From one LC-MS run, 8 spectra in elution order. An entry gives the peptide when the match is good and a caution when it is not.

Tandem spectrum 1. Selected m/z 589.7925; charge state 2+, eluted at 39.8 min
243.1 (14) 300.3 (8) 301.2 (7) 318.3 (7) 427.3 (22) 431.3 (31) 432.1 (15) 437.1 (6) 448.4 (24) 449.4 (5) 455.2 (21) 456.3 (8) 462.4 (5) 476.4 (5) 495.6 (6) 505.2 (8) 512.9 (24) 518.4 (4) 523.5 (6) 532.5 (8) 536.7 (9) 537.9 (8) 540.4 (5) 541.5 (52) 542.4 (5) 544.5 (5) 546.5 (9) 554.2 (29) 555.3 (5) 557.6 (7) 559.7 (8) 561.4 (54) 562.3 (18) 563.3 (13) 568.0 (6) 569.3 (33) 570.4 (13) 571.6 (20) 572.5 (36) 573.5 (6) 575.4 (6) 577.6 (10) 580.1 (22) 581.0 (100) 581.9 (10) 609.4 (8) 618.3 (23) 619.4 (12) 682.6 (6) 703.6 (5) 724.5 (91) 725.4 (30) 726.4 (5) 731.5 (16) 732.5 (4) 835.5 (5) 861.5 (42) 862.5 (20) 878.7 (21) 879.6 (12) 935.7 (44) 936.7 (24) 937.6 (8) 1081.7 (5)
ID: PGYHYIC[Carbamidomethyl]LR
Conf.: 0.99
Precursor error: +0.2 ppm | Order not shown by the fragments: C7-R9
Marked peaks: 300.3 (b3-H2O) | 318.3 (b3) | 427.3 (a4) | 431.3 (y6(2+) or y3-NH3) | 448.4 (y3) | 449.4 (y3 13C) | 455.2 (b4) | 456.3 (b4 13C) | 512.9 (y7(2+)) | 541.5 (y8(2+)) | 561.4 (y4) | 562.3 (y4 13C) | 581.0 (p-H2O(2+)) | 618.3 (b5) | 619.4 (b5 13C) | 724.5 (y5) | 725.4 (y5 13C) | 731.5 (b6) | 732.5 (b6 13C) | 861.5 (y6) | 862.5 (y6 13C) | 1081.7 (y8)

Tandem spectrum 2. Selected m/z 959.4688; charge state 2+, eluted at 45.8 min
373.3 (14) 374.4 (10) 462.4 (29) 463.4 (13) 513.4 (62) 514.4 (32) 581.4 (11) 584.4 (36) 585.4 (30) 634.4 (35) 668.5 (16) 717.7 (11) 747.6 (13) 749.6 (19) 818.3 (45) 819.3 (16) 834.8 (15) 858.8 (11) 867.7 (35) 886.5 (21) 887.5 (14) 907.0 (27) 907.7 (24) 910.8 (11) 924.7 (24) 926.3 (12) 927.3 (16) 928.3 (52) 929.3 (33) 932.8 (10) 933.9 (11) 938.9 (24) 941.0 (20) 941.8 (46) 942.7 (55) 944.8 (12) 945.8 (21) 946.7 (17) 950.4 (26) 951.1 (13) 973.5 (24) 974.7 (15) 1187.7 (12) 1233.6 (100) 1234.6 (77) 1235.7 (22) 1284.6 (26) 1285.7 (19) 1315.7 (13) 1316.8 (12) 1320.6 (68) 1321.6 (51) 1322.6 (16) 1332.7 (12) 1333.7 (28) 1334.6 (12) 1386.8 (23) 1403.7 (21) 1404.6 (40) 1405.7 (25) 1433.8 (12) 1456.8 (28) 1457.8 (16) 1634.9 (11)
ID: ALVSNLSPYSHDGDSLSR
Conf.: 0.99
Precursor error: +0.1 ppm | Protein's organism: Mus musculus | Order not shown by the fragments: A1-L2, S4-N5, P8-Y9, H11-D12, G13-D14, S15-R18
Marked peaks: 462.4 (y4) | 581.4 (b6-NH3) | 634.4 (y6) | 668.5 (b7-NH3) | 717.7 (y13(2+)) | 818.3 (y15(2+)) | 867.7 (y16(2+)) | 886.5 (y8) | 887.5 (y8 13C) | 950.4 (p-H2O(2+)) | 973.5 (y9) | 974.7 (y9 13C) | 1233.6 (y11) | 1234.6 (y11 13C) | 1284.6 (b12) | 1285.7 (b12 13C) | 1320.6 (y12) | 1321.6 (y12 13C) | 1433.8 (y13) | 1456.8 (b14) | 1457.8 (b14 13C) | 1634.9 (y15)

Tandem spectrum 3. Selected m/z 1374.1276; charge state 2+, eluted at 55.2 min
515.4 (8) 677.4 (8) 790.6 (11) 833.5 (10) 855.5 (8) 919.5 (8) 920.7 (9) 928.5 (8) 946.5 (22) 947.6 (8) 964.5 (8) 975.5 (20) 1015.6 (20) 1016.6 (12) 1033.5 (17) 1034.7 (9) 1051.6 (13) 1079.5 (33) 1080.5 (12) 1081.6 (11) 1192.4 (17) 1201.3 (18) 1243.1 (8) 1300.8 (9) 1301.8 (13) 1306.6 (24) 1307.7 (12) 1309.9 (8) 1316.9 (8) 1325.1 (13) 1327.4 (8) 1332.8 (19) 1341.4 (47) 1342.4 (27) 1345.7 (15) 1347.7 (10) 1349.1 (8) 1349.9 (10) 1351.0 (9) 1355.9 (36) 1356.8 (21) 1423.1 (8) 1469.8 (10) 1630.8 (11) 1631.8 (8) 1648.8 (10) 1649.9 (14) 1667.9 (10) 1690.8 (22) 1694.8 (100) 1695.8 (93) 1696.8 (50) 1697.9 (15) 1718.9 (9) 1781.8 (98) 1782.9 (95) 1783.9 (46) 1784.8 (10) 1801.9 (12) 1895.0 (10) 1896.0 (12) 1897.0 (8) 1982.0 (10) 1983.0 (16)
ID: WTC[Carbamidomethyl]TQSSISPQYNIC[Carbamidomethyl]EQM[Oxidation]VQIR via the M+2 peak
Conf.: 0.65
Other possibilities: WTC[Carbamidomethyl]TQSSISPQ[Deamidated]YNIC[Carbamidomethyl]EQM[Oxidation]VQIR via the M+1 peak (0.30); WTC[Carbamidomethyl]TQSSISPQYN[Deamidated]IC[Carbamidomethyl]EQM[Oxidation]VQIR via the M+1 peak (0.05)
A deamidated peptide is hard to tell from a heavier isotope of the unmodified one.
Protein's organism: Mus musculus
Marked peaks for the first candidate: 515.4 (y4) | 677.4 (b5) | 790.6 (y12-H2O(2+) or y6) | 919.5 (y7) | 946.5 (b8-H2O) | 947.6 (b8-H2O 13C) | 964.5 (b8) | 1033.5 (b9-H2O) | 1051.6 (b9) | 1079.5 (y8) | 1080.5 (y8 13C) | 1192.4 (y9) | 1306.6 (y10) | 1307.7 (y10 13C) | 1469.8 (y11) | 1648.8 (b14-H2O) | 1694.8 (y13) | 1695.8 (y13 13C) | 1781.8 (y14) | 1782.9 (y14 13C) | 1895.0 (y15) | 1896.0 (y15 13C) | 1982.0 (y16)

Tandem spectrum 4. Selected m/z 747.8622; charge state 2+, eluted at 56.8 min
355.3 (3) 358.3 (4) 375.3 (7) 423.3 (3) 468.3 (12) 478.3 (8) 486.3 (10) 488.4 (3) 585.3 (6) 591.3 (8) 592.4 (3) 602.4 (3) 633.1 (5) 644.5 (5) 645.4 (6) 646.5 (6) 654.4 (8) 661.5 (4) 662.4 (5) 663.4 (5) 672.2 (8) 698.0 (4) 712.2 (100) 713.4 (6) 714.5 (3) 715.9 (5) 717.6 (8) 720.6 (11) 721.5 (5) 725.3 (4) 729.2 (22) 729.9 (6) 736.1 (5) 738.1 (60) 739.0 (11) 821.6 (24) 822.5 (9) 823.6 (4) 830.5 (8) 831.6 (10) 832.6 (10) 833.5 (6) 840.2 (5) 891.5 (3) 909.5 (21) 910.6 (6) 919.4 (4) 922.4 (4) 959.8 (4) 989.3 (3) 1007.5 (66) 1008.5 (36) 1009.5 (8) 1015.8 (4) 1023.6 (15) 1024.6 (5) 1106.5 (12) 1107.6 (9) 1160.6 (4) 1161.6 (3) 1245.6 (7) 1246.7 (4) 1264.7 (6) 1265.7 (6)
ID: LDGTVWTEIDDTK via the M+2 peak
Conf.: 0.99
Protein's organism: Mus musculus | Order not shown by the fragments: L1-D2, G3-T4, T12-K13
Marked peaks: 468.3 (b5-H2O) | 478.3 (y4) | 486.3 (b5) | 591.3 (y5) | 592.4 (y5 13C) | 654.4 (b6-H2O) | 720.6 (y6) | 721.5 (y6 13C) | 738.1 (p-H2O(2+)) | 821.6 (y7) | 822.5 (y7 13C) | 1007.5 (y8) | 1008.5 (y8 13C) | 1106.5 (y9) | 1107.6 (y9 13C) | 1245.6 (b11) | 1264.7 (y11)

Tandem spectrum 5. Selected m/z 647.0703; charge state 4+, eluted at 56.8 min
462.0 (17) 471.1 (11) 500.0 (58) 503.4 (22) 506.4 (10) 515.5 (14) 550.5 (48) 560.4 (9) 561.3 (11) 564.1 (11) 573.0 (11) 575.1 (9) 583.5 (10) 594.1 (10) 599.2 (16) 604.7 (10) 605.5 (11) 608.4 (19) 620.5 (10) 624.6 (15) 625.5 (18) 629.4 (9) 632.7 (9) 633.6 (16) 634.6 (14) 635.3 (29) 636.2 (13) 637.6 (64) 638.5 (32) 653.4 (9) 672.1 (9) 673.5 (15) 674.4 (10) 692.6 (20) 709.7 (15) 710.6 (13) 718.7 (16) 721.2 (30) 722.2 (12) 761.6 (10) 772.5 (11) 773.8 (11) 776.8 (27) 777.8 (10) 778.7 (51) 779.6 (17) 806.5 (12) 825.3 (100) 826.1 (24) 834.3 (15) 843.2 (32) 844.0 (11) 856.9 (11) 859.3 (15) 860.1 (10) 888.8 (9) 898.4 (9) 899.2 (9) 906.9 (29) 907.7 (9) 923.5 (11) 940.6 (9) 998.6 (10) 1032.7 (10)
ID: no confident match

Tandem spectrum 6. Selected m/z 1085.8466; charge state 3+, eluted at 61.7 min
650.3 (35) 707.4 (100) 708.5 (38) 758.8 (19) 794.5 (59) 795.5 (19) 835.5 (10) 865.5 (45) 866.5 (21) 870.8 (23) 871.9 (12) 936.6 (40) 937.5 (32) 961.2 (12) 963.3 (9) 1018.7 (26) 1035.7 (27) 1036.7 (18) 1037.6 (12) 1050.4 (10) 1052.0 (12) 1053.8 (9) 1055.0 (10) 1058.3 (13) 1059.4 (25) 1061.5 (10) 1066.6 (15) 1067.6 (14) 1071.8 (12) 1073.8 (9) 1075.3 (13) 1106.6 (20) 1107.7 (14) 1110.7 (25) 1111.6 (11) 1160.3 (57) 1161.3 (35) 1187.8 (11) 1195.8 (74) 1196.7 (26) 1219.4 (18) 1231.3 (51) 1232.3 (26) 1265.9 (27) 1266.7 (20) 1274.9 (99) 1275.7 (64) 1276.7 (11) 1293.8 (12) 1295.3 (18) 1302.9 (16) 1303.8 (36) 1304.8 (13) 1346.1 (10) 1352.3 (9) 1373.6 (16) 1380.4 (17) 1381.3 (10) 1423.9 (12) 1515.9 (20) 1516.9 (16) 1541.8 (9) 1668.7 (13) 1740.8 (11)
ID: FC[Carbamidomethyl]QEFQHYPAM[Oxidation]GGVAPQALAVAASGPGSSFR via the M+1 peak
Conf.: 0.35
Other possibilities: FC[Carbamidomethyl]QEFQ[Deamidated]HYPAM[Oxidation]GGVAPQALAVAASGPGSSFR (0.25); FC[Carbamidomethyl]Q[Deamidated]EFQHYPAM[Oxidation]GGVAPQALAVAASGPGSSFR (0.15); FC[Carbamidomethyl]QEFQHYPAM[Oxidation]GGVAPQ[Deamidated]ALAVAASGPGSSFR (0.10)
Protein's organism: Mus musculus
Marked peaks for the first candidate: 650.3 (y6) | 707.4 (y7) | 708.5 (y7 13C) | 758.8 (y16(2+)) | 794.5 (y8) | 795.5 (y8 13C) | 865.5 (y9) | 866.5 (y9 13C) | 870.8 (b15(2+)) | 936.6 (y10) | 1018.7 (b18(2+)) | 1035.7 (y11) | 1036.7 (y11 13C) | 1058.3 (y23(2+)) | 1075.3 (b19(2+)) | 1106.6 (y12) | 1107.7 (y12 13C) | 1110.7 (b20(2+)) | 1160.3 (b21(2+)) | 1195.8 (b22(2+)) | 1231.3 (b23(2+)) | 1265.9 (b24-H2O(2+)) | 1274.9 (b24(2+)) | 1346.1 (y27(2+)) | 1380.4 (b27(2+)) | 1423.9 (b28(2+)) | 1515.9 (y16) | 1516.9 (y16 13C) | 1668.7 (b14)

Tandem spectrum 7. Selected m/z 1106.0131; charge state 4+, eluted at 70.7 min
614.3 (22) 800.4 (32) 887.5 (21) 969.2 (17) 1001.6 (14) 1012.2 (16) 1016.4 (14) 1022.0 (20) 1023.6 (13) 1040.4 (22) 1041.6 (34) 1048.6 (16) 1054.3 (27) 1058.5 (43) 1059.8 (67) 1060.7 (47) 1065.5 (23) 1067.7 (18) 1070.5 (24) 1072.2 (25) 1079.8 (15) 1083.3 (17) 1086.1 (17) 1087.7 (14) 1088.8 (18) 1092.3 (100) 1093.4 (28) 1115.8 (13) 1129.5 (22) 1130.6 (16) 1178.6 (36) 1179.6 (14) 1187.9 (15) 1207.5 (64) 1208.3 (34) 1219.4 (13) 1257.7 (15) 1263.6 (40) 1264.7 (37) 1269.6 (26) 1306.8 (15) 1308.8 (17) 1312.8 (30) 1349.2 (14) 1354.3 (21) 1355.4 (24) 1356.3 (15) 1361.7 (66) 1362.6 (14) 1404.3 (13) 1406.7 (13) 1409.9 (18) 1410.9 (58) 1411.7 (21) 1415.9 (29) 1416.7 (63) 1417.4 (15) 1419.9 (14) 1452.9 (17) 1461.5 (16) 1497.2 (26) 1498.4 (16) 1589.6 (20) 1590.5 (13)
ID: LDLN[Deamidated]EDMSQPLSHYFINSSHNTYLTAGQLAGNSSVEM[Oxidation]YR via the M+1 peak
Conf.: 0.25
Other possibilities: LDLNEDMSQPLSHYFINSSHN[Deamidated]TYLTAGQLAGNSSVEM[Oxidation]YR via the M+1 peak (0.20); LDLNEDMSQPLSHYFIN[Deamidated]SSHNTYLTAGQLAGNSSVEM[Oxidation]YR via the M+1 peak (0.20); LDLNEDMSQPLSHYFINSSHNTYLTAGQLAGNSSVEM[Oxidation]YR via the M+2 peak (0.15)
A deamidated peptide is hard to tell from a heavier isotope of the unmodified one.
Marked peaks for the first candidate: 614.3 (y4) | 800.4 (y6) | 887.5 (y7) | 1001.6 (y8) | 1058.5 (y9) | 1129.5 (y10) | 1130.6 (y10 13C) | 1178.6 (b32(3+)) | 1257.7 (b11) | 1312.8 (b36(3+)) | 1361.7 (b37(3+)) | 1452.9 (b25-H2O(2+)) | 1497.2 (b26(2+))

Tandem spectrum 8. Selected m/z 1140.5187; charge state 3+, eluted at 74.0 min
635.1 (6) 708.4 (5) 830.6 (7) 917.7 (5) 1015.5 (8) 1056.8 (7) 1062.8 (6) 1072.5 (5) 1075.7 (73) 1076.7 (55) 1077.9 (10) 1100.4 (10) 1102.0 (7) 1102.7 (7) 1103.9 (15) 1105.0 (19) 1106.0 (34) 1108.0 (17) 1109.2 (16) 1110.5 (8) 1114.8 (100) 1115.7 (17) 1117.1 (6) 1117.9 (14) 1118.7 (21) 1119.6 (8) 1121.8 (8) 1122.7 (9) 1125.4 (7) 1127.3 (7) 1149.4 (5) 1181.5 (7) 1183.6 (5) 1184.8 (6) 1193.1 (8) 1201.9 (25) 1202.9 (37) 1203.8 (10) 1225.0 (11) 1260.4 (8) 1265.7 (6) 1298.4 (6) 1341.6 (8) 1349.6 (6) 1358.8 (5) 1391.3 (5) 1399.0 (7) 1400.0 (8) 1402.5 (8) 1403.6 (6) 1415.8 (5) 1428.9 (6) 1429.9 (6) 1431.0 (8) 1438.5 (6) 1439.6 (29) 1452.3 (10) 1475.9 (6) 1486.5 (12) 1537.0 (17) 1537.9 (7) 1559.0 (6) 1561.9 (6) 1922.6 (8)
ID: AYITC[Propionamide]DSFSSATESTAANIFPVLEDHTSENK
Conf.: 0.40
Marked peaks: 708.4 (y12(2+)) | 1072.5 (y9) | 1102.0 (y20(2+)) | 1225.0 (y23(2+)) | 1298.4 (y24(2+)) | 1341.6 (y25(2+)) | 1415.8 (y12) | 1486.5 (y27(2+)) | 1537.0 (y28(2+))

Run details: The analysed material came from Mus musculus. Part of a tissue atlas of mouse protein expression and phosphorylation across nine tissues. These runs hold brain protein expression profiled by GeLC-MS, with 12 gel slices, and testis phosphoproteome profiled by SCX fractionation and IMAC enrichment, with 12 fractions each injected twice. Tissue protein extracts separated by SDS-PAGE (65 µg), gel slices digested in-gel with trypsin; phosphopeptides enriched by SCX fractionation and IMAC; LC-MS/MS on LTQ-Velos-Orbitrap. The sample: run type: fraction series; material: brain; extract: whole proteome, in-gel tryptic digest; fraction: 4. The proteins were cleaved with trypsin. Fragmentation mode: CID. The fragment scans are low resolution (about ±0.5 m/z).